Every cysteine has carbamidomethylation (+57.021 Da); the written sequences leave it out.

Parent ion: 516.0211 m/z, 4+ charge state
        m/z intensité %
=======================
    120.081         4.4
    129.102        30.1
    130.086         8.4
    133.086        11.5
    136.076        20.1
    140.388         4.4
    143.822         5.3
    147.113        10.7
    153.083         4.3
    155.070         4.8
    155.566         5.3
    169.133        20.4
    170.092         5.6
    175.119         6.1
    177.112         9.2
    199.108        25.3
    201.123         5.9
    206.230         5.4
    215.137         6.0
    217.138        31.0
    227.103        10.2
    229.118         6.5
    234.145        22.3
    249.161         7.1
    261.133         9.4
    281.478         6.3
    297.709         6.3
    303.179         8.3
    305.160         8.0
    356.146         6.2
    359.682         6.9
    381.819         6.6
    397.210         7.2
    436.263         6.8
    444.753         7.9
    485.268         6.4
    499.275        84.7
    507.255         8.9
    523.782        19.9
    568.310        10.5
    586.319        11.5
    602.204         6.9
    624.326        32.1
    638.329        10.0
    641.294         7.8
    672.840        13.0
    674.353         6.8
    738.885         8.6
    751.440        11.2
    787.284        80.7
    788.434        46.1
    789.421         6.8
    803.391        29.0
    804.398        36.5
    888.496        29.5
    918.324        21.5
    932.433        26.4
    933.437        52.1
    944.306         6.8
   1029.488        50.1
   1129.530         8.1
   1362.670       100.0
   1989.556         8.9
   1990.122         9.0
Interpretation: IKNETLDSNSAHLQLYSK (secure)
Modifications: none
Chemical formula: C89H145N25O31
Calculated mass: 2060.0538 Da
Cleavages seen: 10 of 17
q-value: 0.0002
Protein's organism: Trichoplusia ni
Residues whose order the peaks leave open: I1-E4, S8-N9, S10-A11, L13-L15
Peak identities: 129.102 is y1-18, 130.086 is y1-17, 136.076 is Y immonium, 147.113 is y1, 199.108 is y3(2+), 234.145 is y2, 397.210 is y3, 444.753 is y7(2+), 485.268 is b4, 523.782 is y9(2+), 568.310 is b5-18, 586.319 is b5, 624.326 is y11(2+), 672.840 is y12-18(2+), 751.440 is y6, 888.496 is y7, 1362.670 is y12

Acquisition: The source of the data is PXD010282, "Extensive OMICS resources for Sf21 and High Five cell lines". Organisms in this study: Spodoptera frugiperda and Trichoplusia ni. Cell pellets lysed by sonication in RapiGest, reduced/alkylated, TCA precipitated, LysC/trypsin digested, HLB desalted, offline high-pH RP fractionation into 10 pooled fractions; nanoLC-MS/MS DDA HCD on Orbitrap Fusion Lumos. The sample: strain: High Five; material: cells; extract: tryptic peptides, high pH reversed-phase prefractionated; method: MaxQuant Andromeda peak list, HCD FTMS. For digestion, trypsin was used. Note that fragments of known charge are reported as if singly charged.